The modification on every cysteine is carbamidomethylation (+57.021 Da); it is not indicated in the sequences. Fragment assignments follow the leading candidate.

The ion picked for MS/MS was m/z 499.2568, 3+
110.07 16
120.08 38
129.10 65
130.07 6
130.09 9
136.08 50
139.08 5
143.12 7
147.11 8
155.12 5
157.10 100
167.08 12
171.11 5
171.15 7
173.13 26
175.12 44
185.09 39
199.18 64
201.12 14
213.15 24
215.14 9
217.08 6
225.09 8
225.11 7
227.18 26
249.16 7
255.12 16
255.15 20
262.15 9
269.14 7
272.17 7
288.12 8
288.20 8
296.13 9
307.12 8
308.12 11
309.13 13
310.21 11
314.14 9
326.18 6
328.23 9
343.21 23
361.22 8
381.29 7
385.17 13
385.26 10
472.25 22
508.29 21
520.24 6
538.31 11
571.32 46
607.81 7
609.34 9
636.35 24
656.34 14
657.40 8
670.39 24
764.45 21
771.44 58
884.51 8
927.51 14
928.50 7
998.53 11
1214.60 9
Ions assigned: 175.12 [y(1)], 262.15 [y(2)], 361.22 [y(3)], 508.29 [y(4)], 636.35 [y(5)], 764.45 [y(6)], 927.51 [y(7)], 998.53 [y(8)], 1214.60 [y(10)], 607.81 [y(10)++], 656.34 [y(11)++], 185.09 [b(2)], 343.21 [y(3)-H2O], 167.08 [b(2)-H2O], 157.10 [a(2)], 288.12 [internal SEA], 296.13 [internal PSE-H2O], 314.14 [internal PSE], 385.17 [internal PSEA], 120.08 [F immonium], 136.08 [Y immonium]
Top candidate: SPPSEAYKQFVSR
Conf.: very high, 99%
Competing matches: none in contention
Modifications: none; Precursor error: +1.3 ppm; Matched intensity: 43%; Species: Nitrospira moscoviensis; Measured neutral mass: 1494.749 Da; Order not shown by the fragments: S1-P2, S4-E5

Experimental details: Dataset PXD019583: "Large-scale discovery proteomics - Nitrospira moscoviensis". Species of origin: Nitrospira moscoviensis. Conditions of this sample: strain: M-1; genome: NZ_CP011801.1; material: cells; medium: NOB mineral salts medium with nitrite; setting: membrane bioreactor, steady state; extract: membrane protein fraction (DDM solubilised). Protease used: trypsin. MS used: Q Exactive.